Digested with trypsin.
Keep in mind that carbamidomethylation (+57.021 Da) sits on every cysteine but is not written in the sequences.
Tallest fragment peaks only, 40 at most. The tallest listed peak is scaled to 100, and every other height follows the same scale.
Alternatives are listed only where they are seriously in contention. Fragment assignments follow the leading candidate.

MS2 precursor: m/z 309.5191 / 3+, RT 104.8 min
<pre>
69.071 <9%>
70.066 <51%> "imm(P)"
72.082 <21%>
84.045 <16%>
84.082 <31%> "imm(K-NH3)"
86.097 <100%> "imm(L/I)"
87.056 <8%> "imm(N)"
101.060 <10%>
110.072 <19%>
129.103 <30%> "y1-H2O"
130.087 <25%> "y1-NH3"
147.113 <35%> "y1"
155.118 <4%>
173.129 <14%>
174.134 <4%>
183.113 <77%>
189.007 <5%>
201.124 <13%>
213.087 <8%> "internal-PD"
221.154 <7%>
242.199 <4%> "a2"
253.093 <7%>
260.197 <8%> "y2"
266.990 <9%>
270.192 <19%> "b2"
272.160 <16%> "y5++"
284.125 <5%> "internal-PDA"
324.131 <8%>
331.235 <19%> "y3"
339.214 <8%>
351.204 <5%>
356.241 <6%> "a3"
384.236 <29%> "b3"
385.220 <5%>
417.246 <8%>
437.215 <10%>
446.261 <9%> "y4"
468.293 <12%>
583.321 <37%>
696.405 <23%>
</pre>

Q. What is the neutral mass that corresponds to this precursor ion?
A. In daltons, 925.535, from (m/z − 1.00728) × 3.

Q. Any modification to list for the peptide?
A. No reportable modification.

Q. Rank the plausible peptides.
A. {"RLNPDALK": 0.99}

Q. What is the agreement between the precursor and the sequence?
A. The computed m/z is 309.5188; the error is therefore +1.0 ppm.